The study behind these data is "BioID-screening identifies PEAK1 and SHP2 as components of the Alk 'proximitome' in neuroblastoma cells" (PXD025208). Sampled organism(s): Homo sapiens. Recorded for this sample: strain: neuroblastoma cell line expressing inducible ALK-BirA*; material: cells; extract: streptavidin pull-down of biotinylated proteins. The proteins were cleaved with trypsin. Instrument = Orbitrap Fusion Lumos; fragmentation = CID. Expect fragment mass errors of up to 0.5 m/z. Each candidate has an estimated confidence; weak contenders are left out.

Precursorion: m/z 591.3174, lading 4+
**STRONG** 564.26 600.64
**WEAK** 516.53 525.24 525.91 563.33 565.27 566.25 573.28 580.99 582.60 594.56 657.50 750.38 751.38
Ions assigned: [(525.24, "y9^2"), (600.64, "y16^3"), (564.26, "b3"), (657.50, "b10^2"), (580.99, "y10-H2O^2"), (565.27, "b3 iso1")]
Candidates:
1. (tmtpro)-SGDPRPQAAEPPDHLTITR (about even)